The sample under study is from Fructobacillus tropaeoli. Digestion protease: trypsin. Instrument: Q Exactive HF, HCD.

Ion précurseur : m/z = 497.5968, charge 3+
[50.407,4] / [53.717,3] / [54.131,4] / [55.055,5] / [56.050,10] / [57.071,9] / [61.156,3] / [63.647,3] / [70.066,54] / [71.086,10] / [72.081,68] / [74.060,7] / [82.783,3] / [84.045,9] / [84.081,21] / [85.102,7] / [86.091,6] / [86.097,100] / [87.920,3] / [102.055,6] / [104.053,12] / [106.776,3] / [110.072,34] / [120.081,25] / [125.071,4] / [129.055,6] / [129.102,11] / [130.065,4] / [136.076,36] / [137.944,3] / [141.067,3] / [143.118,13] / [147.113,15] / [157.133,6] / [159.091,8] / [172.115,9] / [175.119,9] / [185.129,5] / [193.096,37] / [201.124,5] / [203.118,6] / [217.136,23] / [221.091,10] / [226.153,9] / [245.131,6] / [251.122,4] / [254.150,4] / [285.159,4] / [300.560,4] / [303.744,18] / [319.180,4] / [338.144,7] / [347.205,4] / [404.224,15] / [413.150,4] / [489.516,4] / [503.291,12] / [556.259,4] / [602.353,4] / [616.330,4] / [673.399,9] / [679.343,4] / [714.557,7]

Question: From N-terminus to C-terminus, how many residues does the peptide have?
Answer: Number of residues: 14.

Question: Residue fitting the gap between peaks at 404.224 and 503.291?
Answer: The gap equals 99.067 and corresponds to valine (V), which has a residue mass of 99.068.

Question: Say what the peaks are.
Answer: 175.12: y1+, 347.21: y3+, 404.22: y4+, 503.29: y5+, 602.35: y6+, 673.40: y7+, 221.09: b2+, 193.10: a2+, 157.13: internal-LA-CO, 185.13: internal-LA, 338.14: internal-AEH, 72.08: Imm-V, 74.06: Imm-T, 84.05: Imm-E-H2O, 86.10: Imm-L/I, 102.06: Imm-E, 110.07: Imm-H, 120.08: Imm-F, 136.08: Imm-Y

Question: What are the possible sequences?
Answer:
* GYLAEHFAVVGTAR (0.99)

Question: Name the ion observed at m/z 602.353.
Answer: It is y6+ at m/z 602.353: the last 6 residues (VVGTAR), charge 1+.

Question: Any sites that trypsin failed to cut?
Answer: Count: 0.